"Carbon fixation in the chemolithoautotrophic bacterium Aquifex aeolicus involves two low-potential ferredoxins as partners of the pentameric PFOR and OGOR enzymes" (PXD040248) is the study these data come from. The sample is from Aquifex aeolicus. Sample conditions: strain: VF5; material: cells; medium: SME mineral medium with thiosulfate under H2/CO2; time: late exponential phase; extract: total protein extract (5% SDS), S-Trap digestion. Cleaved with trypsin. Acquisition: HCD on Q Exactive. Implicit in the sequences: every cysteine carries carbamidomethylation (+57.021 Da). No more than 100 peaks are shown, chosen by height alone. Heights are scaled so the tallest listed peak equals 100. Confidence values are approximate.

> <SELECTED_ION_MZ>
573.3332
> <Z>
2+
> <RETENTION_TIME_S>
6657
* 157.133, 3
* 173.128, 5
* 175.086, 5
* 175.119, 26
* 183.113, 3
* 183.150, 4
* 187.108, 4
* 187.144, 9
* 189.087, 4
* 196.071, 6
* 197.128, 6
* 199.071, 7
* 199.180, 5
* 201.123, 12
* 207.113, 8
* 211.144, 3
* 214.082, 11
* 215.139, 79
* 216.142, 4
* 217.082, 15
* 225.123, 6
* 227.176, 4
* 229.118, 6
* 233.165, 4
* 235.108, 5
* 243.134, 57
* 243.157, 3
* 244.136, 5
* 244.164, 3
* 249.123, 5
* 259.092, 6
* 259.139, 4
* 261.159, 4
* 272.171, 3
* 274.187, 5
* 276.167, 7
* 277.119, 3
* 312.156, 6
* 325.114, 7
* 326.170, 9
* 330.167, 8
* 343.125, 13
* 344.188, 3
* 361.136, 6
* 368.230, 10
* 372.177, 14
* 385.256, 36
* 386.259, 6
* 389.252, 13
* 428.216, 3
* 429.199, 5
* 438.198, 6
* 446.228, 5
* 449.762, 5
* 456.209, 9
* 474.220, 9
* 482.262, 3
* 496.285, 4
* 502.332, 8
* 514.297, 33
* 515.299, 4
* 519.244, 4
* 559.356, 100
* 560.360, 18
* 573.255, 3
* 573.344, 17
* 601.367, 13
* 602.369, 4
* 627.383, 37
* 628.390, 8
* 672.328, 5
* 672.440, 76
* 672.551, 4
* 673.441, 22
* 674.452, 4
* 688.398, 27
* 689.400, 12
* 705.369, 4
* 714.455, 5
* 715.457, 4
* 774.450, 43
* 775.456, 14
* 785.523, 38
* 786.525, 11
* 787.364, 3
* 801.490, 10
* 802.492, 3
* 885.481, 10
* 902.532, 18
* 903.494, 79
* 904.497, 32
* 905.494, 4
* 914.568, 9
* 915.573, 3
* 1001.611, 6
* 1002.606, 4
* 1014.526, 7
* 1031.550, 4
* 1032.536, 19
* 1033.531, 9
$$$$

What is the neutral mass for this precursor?
1144.652 Da, found by subtracting 1.00728 from the m/z and multiplying the difference by 2.

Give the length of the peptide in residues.
A total of 11 residues.

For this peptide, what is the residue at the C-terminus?
Arginine, written R.

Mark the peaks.
  175.12 y1 +R
  276.17 y2 +T
  389.25 y3 +I
  502.33 y4 +I
  559.36 y5 +G
  672.44 y6 +I
  785.52 y7 +L
  914.57 y8 +E
  361.14 b4
  474.22 b5 +L
  259.14 y2-NH3
  214.08 b3-H2O
  343.13 b4-H2O
  456.21 b5-H2O
  446.23 a5
  312.16 int(SEL-H2O)
  330.17 int(SEL)
  560.36 y5 iso1
  673.44 y6 iso1
  786.53 y7 iso1
  915.57 y8 iso1

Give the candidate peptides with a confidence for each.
{"GSSELIGIITR": 0.90}

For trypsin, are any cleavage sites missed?
Zero missed sites.

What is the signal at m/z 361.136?
m/z 361.136, ion b4, the first 4 residues (GSSE), charge 1+.